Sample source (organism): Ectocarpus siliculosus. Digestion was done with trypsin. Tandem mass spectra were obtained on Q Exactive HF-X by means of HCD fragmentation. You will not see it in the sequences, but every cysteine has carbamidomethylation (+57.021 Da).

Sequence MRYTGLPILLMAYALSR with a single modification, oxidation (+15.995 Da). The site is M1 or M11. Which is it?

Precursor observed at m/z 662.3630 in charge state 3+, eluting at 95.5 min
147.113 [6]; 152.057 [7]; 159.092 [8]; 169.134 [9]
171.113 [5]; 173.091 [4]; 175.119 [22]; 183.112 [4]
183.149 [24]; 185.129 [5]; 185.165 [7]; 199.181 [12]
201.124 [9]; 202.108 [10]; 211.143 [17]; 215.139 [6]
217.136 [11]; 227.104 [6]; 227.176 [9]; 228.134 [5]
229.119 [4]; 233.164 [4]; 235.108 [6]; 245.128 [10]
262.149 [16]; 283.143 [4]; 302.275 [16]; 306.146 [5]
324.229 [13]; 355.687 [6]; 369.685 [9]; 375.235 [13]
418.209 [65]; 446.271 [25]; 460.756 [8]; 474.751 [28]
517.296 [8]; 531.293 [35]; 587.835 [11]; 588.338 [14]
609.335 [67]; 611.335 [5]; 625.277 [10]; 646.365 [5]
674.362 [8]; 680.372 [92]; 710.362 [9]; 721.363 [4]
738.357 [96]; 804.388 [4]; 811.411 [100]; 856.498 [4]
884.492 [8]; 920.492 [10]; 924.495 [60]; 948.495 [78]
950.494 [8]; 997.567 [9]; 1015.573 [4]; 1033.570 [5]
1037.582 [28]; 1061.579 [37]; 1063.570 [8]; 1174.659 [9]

On the basis of b6 at 738.357, y7 at 811.411 and b8 at 948.495, the site that fits is M1, not M11. The modified site is M1, giving M(ox)RYTGLPILLMAYALSR.

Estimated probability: 99%
What each peak is:
171.113 internal GL
175.119 y1
183.112 internal LS-18
183.149 internal LP-28
185.129 internal AL
199.181 internal IL-28
201.124 internal LS
211.143 internal LP
227.176 internal IL
235.108 internal AY
262.149 y2
306.146 internal AYA
324.229 internal LPI
369.685 b6^2
375.235 y3
418.209 b7^2
446.271 y4
474.751 b8^2
531.293 b9^2
587.835 b10^2
588.338 b10^2 iso1
609.335 y5
625.277 b5
674.362 b6-64
680.372 y6
710.362 a6
738.357 b6
811.411 y7
884.492 b8-64
924.495 y8
948.495 b8
1037.582 y9
1061.579 b9
1174.659 b10